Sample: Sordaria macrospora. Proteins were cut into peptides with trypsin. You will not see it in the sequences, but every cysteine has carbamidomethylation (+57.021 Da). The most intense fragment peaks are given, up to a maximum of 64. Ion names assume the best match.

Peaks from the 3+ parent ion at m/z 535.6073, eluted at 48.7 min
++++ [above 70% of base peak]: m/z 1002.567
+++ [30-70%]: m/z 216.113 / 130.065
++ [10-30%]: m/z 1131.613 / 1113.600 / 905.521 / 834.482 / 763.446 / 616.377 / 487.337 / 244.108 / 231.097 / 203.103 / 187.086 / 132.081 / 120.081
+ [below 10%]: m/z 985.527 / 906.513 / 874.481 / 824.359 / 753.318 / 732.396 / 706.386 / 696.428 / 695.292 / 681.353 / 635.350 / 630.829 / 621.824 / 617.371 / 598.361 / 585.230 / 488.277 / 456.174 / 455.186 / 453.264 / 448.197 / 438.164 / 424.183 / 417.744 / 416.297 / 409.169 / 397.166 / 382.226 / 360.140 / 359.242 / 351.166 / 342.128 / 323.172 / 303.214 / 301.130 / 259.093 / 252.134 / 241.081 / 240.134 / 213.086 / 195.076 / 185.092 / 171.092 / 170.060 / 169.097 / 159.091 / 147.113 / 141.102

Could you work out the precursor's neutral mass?
Taking the proton mass 1.00728 off the m/z and then multiplying by 3 gives 1603.800 Da.

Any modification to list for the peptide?
Negative.

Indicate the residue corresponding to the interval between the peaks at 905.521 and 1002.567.
The two peaks differ by 97.046; this matches proline (P), residue mass 97.053.

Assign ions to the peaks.
y(9) 1002.567
a(2) 216.113
y(6) 763.446
y(7) 834.482
internal TE 231.097
b(2) 244.108
y(5) 616.377
y(10)-H2O 1113.600
y(4) 487.337
y(10) 1131.613
imm. F 120.081
internal TE-CO 203.103
y(8) 905.521
internal PA 169.097
internal TE-H2O 213.086
internal PAA 240.134
internal TEE 360.140
imm. W 159.091
internal TEE-H2O 342.128
internal PA-CO 141.102
y(3) 416.297
b(8)-H2O 824.359
y(12)++ 681.353
y(11)-H2O++ 621.824
b(5)-H2O 585.230
internal EE 259.093
y(2) 303.214
internal EE-H2O 241.081
y(1) 147.113
y(7)++ 417.744
y(6)++ 382.226
y(5)-H2O 598.361
y(11)++ 630.829
b(7)-H2O 753.318
y(8)++ 453.264

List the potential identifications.
GWTEEPAAFEALRK
Conf.: almost certain
Alternatives: none in contention

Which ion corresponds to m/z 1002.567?
What appears at m/z 1002.567 is y(9), namely the last 9 residues (PAAFEALRK), charge 1+.

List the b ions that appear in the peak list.
b2.

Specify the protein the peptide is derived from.
Mitochondrial protein import protein MAS5 (SMACR_00364, A0A8S8ZR98), residues 346 to 359.